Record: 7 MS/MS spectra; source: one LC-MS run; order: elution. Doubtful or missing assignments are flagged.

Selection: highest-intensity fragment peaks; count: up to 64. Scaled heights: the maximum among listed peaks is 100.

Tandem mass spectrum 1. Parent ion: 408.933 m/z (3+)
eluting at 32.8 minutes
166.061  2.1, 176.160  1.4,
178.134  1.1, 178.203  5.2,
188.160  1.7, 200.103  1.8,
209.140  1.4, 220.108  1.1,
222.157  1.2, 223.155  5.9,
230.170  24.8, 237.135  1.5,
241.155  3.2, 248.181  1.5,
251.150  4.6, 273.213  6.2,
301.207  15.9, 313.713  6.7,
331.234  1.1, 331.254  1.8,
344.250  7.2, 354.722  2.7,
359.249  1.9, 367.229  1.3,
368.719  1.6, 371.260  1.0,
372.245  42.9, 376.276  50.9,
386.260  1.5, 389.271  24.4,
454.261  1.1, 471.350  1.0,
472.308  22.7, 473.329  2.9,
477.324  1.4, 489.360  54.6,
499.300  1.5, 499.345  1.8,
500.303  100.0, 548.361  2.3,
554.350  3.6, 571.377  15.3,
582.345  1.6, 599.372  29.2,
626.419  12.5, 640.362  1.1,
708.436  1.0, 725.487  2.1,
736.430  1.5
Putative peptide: [TMT6plex]-AAQVHLK[TMT6plex]
Posterior probability: 99%
Close rivals: -
Chemical formula: C50[13C]8H99N13[15N]2O13; Theoretical neutral mass: 1223.7756 Da; Share of listed intensity explained: 86%; Bond coverage: 6 of 6; Residues whose order the peaks leave open: none
Fragment matches:
y1 376.276
y2 489.360
y3 626.419
y3^2 313.713
y4 725.487
b1 301.207
b2 372.245
b3 500.303
b4 599.372
b5 736.430
b5^2 368.719
y1-NH3 359.249
y2-H2O 471.350
b4-NH3 582.345
a1 273.213
a2 344.250
a3 472.308
a4 571.377
a5 708.436
AQ internal 200.103
VH-CO internal 209.140
HL-CO internal 223.155
VH internal 237.135
HL internal 251.150
cleaved tag 230.170

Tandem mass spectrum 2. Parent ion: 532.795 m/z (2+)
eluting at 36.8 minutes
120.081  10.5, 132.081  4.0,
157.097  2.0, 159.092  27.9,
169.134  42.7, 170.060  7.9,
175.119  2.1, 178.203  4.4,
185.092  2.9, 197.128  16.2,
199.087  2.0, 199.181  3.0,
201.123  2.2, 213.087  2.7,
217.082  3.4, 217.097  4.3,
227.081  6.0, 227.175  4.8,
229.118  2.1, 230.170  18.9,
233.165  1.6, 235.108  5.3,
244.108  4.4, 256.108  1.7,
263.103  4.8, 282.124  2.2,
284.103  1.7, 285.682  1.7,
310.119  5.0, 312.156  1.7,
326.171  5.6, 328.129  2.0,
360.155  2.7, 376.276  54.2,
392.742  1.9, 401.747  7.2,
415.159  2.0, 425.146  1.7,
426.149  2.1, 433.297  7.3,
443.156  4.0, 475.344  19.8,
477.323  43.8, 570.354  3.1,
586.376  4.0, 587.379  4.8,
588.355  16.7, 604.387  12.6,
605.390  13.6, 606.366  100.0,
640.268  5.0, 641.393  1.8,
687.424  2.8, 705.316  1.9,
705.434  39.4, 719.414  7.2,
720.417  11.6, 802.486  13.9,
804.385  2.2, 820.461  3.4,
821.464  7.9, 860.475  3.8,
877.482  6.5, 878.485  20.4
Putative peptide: FDPVETK[TMT6plex]
Posterior probability: 95%
Close rivals: -
Chemical formula: C46[13C]4H78N9[15N]O15; Theoretical neutral mass: 1063.5753 Da; Share of listed intensity explained: 62%; Bond coverage: 5 of 6; Residues whose order the peaks leave open: F1-D2
Fragment matches:
y1 376.276
y2 477.323
y3 606.366
y4 705.434
y5 802.486
y5^2 401.747
b2 263.103
b3 360.155
y3-H2O 588.355
y4-H2O 687.424
y5-H2O^2 392.742
a2 235.108
PV-CO internal 169.134
DP-CO internal 185.092
PV internal 197.128
VE-CO internal 201.123
DP internal 213.087
VE internal 229.118
DPV internal 312.156
PVE internal 326.171
imm F 120.081
cleaved tag 230.170

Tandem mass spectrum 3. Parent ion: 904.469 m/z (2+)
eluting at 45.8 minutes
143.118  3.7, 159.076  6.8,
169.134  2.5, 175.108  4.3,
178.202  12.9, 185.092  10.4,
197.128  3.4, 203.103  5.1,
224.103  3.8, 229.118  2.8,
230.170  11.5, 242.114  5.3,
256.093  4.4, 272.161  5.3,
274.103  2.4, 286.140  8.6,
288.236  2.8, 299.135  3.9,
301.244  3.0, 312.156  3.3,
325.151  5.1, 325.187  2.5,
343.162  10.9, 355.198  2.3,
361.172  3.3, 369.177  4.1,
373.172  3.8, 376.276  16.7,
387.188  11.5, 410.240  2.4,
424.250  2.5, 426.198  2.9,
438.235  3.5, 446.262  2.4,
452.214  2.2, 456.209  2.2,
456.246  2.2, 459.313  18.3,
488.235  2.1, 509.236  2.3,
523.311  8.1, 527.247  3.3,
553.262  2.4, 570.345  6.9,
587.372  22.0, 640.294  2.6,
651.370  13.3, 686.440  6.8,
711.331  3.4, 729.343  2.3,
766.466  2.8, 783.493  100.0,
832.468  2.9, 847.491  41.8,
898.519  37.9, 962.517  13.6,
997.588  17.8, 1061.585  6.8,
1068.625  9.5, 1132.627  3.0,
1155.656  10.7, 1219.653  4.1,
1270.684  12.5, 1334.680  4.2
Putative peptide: TTTGLDSAVDPVQM[Oxidation]K[TMT6plex]
Posterior probability: 99%
Close rivals: -
Chemical formula: C73[13C]4H131N18[15N]O28S; Theoretical neutral mass: 1806.9236 Da; Share of listed intensity explained: 80%; Bond coverage: 11 of 14; Residues whose order the peaks leave open: T3-G4, P11-V12
Fragment matches:
y1 376.276
y2 523.311
y3 651.370
y5 847.491
y6 962.517
y7 1061.585
y8 1132.627
y9 1219.653
y10 1334.680
b2 203.103
b4 361.172
y2-CH4SO 459.313
y3-CH4SO 587.372
y4-CH4SO 686.440
y5-CH4SO 783.493
y6-CH4SO 898.519
y7-CH4SO 997.588
y8-CH4SO 1068.625
y9-CH4SO 1155.656
y10-CH4SO 1270.684
b2-H2O 185.092
b3-H2O 286.140
b4-H2O 343.162
b5-H2O 456.246
b8-H2O 729.343
a2 175.108
DSA-H2O internal 256.093
TGL internal 272.161
DSA internal 274.103
VDP internal 312.156
PVQ internal 325.187
GLDS internal 373.172
TGLD internal 387.188
cleaved tag 230.170

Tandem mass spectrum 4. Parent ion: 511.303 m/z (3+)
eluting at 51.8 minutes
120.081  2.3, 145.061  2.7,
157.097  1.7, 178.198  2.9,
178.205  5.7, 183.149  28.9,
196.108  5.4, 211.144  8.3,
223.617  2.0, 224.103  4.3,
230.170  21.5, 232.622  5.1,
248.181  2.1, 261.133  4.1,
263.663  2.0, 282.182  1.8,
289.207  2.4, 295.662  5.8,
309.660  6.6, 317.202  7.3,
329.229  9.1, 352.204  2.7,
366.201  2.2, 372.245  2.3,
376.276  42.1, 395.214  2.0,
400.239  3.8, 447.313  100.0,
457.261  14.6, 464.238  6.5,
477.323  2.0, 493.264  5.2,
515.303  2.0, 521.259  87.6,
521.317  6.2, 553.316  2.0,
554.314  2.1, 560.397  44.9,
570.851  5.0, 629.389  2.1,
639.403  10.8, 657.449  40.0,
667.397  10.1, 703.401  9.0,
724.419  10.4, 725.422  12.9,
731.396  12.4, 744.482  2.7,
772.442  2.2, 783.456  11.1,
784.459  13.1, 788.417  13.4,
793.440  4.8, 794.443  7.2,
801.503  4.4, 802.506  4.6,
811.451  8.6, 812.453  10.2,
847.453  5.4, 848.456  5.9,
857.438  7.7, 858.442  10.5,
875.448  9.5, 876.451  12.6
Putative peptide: [TMT6plex]-SM[Oxidation]GPLGSPLAK[TMT6plex]
Posterior probability: 99%
Close rivals: -
Chemical formula: C62[13C]8H120N14[15N]2O19S; Theoretical neutral mass: 1530.8845 Da; Share of listed intensity explained: 74%; Bond coverage: 9 of 10; Residues whose order the peaks leave open: P4-L5
Fragment matches:
y1 376.276
y2 447.313
y3 560.397
y4 657.449
y4^2 329.229
y5 744.482
y6 801.503
b1 317.202
b2 464.238
b3 521.259
b5 731.396
b6 788.417
b7 875.448
b2-CH4SO 400.239
b3-CH4SO 457.261
b4-CH4SO 554.314
b5-CH4SO 667.397
b6-CH4SO 724.419
b7-CH4SO 811.451
b7-H2O 857.438
a1 289.207
a3 493.264
a5 703.401
a7 847.453
GS internal 145.061
PL-CO internal 183.149
PL internal 211.144
PLA internal 282.182
cleaved tag 230.170

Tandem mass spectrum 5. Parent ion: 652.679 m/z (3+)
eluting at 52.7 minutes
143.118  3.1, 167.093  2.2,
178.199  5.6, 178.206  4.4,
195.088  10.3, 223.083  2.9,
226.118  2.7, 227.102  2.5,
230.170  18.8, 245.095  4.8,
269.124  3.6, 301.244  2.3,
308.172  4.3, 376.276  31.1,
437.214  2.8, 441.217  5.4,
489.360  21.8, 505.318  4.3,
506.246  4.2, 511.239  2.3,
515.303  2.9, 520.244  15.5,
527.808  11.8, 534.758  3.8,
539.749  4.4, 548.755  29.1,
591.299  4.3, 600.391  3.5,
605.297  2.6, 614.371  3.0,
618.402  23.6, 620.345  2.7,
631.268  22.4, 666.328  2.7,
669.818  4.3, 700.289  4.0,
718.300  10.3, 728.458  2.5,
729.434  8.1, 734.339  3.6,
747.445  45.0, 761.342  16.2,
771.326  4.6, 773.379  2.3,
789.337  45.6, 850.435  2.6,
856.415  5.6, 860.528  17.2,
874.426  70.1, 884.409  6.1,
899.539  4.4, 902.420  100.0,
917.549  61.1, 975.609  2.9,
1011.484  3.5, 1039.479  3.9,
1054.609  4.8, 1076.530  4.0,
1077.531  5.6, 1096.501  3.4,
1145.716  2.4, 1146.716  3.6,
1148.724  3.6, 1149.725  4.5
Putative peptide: ERTEDSALHGIEELK[TMT6plex]
Posterior probability: 99%
Close rivals: -
Chemical formula: C80[13C]4H139N22[15N]O30; Theoretical neutral mass: 1955.0163 Da; Share of listed intensity explained: 86%; Bond coverage: 10 of 14; Residues whose order the peaks leave open: E1-D5
Fragment matches:
y1 376.276
y2 489.360
y3 618.402
y4 747.445
y5 860.528
y6 917.549
y7 1054.609
y7^2 527.808
b5 631.268
b6 718.300
b7 789.337
b8 902.420
b9 1039.479
b9^2 520.244
b10 1096.501
b10^2 548.755
b11^2 605.297
b12^2 669.818
b13^2 734.339
y3-H2O 600.391
y4-H2O 729.434
y6-H2O 899.539
b2-NH3 269.124
b6-H2O 700.289
b7-H2O 771.326
b8-H2O 884.409
b9-H2O^2 511.239
b10-H2O^2 539.749
a7 761.342
a8 874.426
a9 1011.484
HG-CO internal 167.093
HG internal 195.088
LHG internal 308.172
HGIE internal 437.214
cleaved tag 230.170

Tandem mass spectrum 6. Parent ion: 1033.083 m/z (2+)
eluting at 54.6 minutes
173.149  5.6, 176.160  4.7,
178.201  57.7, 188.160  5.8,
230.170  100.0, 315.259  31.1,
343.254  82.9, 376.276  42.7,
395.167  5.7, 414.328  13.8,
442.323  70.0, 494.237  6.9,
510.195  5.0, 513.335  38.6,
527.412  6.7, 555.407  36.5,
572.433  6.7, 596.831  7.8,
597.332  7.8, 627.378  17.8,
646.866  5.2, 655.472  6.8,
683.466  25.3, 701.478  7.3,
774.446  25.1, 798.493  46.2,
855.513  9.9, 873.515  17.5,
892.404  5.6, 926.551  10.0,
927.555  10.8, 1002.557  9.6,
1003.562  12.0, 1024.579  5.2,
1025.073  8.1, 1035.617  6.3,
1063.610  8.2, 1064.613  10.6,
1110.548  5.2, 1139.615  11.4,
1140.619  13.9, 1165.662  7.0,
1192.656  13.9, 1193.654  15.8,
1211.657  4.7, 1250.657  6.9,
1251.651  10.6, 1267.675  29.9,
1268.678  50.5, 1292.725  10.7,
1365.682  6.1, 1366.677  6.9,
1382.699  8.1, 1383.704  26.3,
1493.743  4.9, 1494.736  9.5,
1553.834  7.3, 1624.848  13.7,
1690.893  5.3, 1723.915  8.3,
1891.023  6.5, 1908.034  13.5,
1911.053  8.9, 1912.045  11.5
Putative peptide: [TMT6plex]-LVLQN[Deamidated]GAHEVFNHK[TMT6plex]
Posterior probability: 99%
Close rivals: -
Chemical formula: C88[13C]8H151N23[15N]2O25; Theoretical neutral mass: 2064.1522 Da; Share of listed intensity explained: 73%; Bond coverage: 13 of 13; Residues whose order the peaks leave open: none
Fragment matches:
y1 376.276
y2 513.335
y3 627.378
y4 774.446
y5 873.515
y6 1002.557
y7 1139.615
y9 1267.675
y10 1382.699
b1 343.254
b2 442.323
b3 555.407
b4 683.466
b5 798.493
b6 855.513
b7 926.551
b8 1063.610
b9 1192.656
b9^2 596.831
y9-NH3 1250.657
y10-NH3 1365.682
y11-NH3 1493.743
a1 315.259
a2 414.328
a3 527.412
a4 655.472
a8 1035.617
parent-NH3^2 1024.579
GAHE internal 395.167
cleaved tag 230.170
b9^2+i 597.332
b7+i 927.555
y6+i 1003.562
parent-NH3^2+i 1025.073
b8+i 1064.613
y7+i 1140.619
b9+i 1193.654
y9-NH3+i 1251.651
y10-NH3+i 1366.677

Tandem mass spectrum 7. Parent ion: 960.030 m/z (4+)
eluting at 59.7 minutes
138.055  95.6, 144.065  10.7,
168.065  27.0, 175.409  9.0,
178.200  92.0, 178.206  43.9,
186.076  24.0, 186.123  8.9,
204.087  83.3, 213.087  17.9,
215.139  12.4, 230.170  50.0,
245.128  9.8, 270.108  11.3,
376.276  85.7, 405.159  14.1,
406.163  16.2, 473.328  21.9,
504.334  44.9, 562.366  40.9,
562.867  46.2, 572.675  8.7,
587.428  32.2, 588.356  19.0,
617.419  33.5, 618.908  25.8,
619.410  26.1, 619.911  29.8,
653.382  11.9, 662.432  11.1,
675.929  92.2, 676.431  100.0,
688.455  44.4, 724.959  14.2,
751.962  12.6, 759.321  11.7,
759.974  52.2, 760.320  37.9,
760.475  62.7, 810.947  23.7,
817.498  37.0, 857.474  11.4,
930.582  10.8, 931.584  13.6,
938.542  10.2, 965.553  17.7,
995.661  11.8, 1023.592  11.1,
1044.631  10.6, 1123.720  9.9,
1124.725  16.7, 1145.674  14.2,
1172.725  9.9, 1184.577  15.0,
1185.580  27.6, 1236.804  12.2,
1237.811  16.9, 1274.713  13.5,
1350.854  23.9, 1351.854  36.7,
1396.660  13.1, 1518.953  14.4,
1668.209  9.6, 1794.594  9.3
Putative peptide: [TMT6plex]-K[TMT6plex]PTPIQLN[Deamidated]PAPDGSAVNGTSSAETNLEALQK[TMT6plex]
Posterior probability: 40%
Close rivals: [TMT6plex]-K[TMT6plex]PTPIQLNPAPDGSAVNGTSSAETNLEALQK[TMT6plex] picked at isotope +1 25%; [TMT6plex]-K[TMT6plex]PTPIQLNPAPDGSAVN[Deamidated]GTSSAETNLEALQK[TMT6plex] 25%; [TMT6plex]-K[TMT6plex]PTPIQ[Deamidated]LNPAPDGSAVNGTSSAETNLEALQK[TMT6plex] 10%
Fragment matches, assuming the first:
y1 376.276
y2 504.334
y3 617.419
y4 688.455
y5 817.498
y6 930.582
y7 1044.631
y8 1145.674
y9 1274.713
y13^2 810.947
b1 587.428
b5 995.661
b6 1123.720
b6^2 562.366
b7 1236.804
b7^2 618.908
b8 1351.854
b8^2 676.431
b9^2 724.959
b10^2 760.475
b14^2 938.542
b16^2 1023.592
b10-NH3^2 751.962
b15-NH3^2 965.553
PDG internal 270.108
cleaved tag 230.170
b6^2+i 562.867
b7^2+i 619.410
b7^2+2i 619.911
b7+i 1237.811

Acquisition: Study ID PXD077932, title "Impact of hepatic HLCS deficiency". Source species: Mus musculus. Liver lysed in 8 M urea/TEAB, digested with LysC and trypsin, TMT 10-plex labelled, basic pH reverse-phase fractionation into 24 fractions, each run 2 h on Easy nLC 1200 with Orbitrap Fusion Lumos, HCD MS2. The sample: run type: fraction series; material: liver; genotype: Hlcs floxed; time: 24 h fasted; tmt mix: eGFP-injected control and iCre-injected Hlcs liver knockout; fraction: 8. Peptides were produced with trypsin as the protease. Instrument: Orbitrap Fusion Lumos (fragmentation by HCD).